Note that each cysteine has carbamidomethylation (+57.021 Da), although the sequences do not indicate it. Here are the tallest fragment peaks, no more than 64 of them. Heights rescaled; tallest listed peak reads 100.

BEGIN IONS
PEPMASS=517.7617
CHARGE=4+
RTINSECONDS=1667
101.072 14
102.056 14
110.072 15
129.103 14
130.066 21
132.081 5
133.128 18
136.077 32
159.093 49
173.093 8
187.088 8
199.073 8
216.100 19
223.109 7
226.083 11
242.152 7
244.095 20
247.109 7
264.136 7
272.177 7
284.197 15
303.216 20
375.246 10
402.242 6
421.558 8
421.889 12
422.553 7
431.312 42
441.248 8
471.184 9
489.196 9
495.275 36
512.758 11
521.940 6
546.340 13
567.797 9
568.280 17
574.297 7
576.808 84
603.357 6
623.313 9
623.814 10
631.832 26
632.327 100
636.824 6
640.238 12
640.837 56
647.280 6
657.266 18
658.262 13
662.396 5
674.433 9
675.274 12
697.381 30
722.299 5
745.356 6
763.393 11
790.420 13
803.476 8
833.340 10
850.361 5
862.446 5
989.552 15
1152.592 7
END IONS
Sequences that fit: {"NESGTWIQYGEEKDKRK": "99%"}
Elemental formula: C89H138N26O31 | Mass error: +7.5 ppm | Species: Homo sapiens | Precursor neutral mass: 2067.018 Da | Stretches of unproven order: N1-E2, S3-T5, G10-E11, R16-K17
Annotation: 101.072 is imm. Q; 102.056 is imm. E; 129.103 is y1-H2O; 136.077 is imm. Y; 159.093 is imm. W; 216.100 is a2; 226.083 is b2-H2O; 242.152 is int(IQ); 244.095 is b2; 303.216 is y2; 402.242 is y6^2+; 431.312 is y3; 471.184 is b5-H2O; 489.196 is b5; 495.275 is y8^2+; 546.340 is y4; 567.797 is y9-H2O^2+; 576.808 is y9^2+; 631.832 is y10-H2O^2+; 632.327 is y10-NH3^2+; 640.837 is y10^2+; 647.280 is a6; 657.266 is b6-H2O; 674.433 is y5; 675.274 is b6; 697.381 is y11^2+; 790.420 is y12^2+; 803.476 is y6; 989.552 is y8

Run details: This one is from Homo sapiens. Enzyme: trypsin. The fragmentation method was HCD.